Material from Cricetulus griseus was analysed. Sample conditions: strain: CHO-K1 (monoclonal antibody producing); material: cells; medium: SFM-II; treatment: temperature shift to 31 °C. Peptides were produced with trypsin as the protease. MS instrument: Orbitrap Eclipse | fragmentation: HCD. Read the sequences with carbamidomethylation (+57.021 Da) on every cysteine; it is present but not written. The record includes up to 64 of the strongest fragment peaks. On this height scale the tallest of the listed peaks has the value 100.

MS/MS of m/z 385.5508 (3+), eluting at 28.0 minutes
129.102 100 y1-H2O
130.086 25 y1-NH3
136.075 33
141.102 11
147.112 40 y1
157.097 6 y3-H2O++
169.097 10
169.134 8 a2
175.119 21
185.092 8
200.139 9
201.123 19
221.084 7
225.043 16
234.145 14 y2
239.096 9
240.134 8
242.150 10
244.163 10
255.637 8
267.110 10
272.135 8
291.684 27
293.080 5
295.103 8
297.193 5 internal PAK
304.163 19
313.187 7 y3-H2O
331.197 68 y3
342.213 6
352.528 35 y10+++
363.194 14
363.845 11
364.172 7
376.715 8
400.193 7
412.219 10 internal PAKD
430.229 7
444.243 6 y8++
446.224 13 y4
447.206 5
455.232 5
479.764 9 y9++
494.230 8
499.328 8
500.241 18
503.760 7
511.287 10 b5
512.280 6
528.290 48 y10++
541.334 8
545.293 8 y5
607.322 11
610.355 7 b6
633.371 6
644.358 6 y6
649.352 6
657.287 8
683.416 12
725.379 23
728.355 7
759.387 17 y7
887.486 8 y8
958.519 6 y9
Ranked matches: {"VPAKDVVDPSK": "99%"}
Calculated monoisotopic mass: 1153.6343 Da
Neutral mass: 1153.631 Da
Order taken from the database: none